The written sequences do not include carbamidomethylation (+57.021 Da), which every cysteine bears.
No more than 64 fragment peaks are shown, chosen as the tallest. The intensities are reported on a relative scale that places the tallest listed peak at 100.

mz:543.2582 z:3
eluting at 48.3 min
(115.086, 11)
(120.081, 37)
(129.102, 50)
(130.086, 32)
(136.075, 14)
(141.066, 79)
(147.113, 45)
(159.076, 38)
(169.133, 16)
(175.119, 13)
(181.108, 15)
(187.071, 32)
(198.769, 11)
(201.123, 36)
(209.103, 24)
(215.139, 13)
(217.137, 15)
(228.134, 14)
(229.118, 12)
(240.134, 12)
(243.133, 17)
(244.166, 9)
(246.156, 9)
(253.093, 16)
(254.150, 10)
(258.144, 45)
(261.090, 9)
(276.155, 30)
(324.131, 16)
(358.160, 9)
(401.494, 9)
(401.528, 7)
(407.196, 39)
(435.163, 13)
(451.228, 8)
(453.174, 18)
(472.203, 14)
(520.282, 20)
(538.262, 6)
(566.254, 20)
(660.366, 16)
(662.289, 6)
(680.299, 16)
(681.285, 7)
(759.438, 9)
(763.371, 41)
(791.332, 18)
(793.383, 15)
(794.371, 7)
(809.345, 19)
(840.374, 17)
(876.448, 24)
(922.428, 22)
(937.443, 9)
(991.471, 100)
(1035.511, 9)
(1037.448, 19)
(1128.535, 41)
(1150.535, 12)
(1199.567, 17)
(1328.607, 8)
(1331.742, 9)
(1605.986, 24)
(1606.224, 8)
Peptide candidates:
  ADIEAHDINELMEK	firm, 99%
Mods: none; Calculated monoisotopic mass: 1626.7559 Da; Error: -1.9 ppm; Backbone bonds with an ion: 11 of 13; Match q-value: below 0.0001; Protein match: Cofilin (G4LZY0); Location: 113-126; Residues whose order the peaks leave open: A1-D2, N9-E10
Peak assignments: 129.10 (y_1-H2O) | 130.09 (y_1-NH3) | 147.11 (y_1) | 159.08 (a_2) | 187.07 (b_2) | 258.14 (y_2-H2O) | 276.16 (y_2) | 324.13 (int AHD) | 358.16 (int DIE) | 407.20 (y_3) | 451.23 (int IEAH) | 453.17 (int EAHD) | 472.20 (int DINE) | 520.28 (y_4) | 763.37 (y_6) | 876.45 (y_7) | 991.47 (y_8) | 1128.54 (y_9) | 1199.57 (y_10) | 1328.61 (y_11)

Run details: Sample origin: Schistosoma mansoni. Sample conditions: material: esophageal fragment of adult worm; time: adult, 45 days after mouse infection. The protease used was trypsin. Mass spectrometer: Q Exactive HF.